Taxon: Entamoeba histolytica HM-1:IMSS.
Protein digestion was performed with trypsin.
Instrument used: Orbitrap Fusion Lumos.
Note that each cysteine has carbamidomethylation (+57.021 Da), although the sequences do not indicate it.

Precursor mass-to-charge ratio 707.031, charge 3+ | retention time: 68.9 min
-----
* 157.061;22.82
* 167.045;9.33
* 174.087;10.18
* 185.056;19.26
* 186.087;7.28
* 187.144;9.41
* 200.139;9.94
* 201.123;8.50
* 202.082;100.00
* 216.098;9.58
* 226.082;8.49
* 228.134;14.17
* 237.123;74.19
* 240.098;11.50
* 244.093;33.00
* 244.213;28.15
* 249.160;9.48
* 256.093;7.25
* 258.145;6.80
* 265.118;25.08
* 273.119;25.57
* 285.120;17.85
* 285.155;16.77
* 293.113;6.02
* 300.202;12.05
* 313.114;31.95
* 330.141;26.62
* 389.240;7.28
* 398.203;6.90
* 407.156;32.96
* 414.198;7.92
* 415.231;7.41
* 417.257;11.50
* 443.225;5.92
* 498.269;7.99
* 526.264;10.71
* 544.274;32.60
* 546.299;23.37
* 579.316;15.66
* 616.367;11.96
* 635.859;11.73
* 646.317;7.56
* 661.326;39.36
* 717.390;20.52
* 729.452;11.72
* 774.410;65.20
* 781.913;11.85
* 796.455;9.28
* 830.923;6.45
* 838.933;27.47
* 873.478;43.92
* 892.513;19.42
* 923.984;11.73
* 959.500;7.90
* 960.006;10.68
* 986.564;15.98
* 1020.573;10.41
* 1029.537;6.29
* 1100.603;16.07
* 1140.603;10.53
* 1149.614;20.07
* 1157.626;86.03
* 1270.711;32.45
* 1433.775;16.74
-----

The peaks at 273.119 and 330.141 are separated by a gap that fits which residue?
Peak-to-peak difference 57.022; matches glycine (G), residue mass 57.021.

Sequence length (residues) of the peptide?
The peptide has 19 residues.

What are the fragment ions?
* 174.09 = a2
* 185.06 = b2-NH3
* 186.09 = int. NA
* 200.14 = int. IN-CO
* 202.08 = b2
* 216.10 = int. NE-CO
* 226.08 = int. NE-H2O
* 228.13 = int. IN
* 244.09 = int. NE
* 256.09 = b3-NH3
* 265.12 = int. EY-CO
* 273.12 = b3
* 285.16 = int. GIN
* 293.11 = int. EY
* 313.11 = b4-NH3
* 330.14 = b4
* 407.16 = int. NEY
* 414.20 = int. GINE
* 415.23 = a5
* 417.26 = y3
* 443.23 = b5
* 546.30 = y4
* 579.32 = y10++
* 635.86 = y11++
* 661.33 = y5
* 717.39 = y12++
* 774.41 = y6
* 781.91 = y13++
* 838.93 = y14++
* 873.48 = y7
* 923.98 = y16++
* 959.50 = y17++
* 960.01 = y17++ iso1
* 986.56 = y8
* 1100.60 = y9
* 1140.60 = y10-NH3
* 1157.63 = y10
* 1270.71 = y11
* 1433.78 = y12

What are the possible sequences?
- SNAGINEYIGNLVIDENRK: very high

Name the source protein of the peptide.
Coatomer alpha subunit, putative (EHI_088090, A0A8U0WPY0), residues 345 to 363.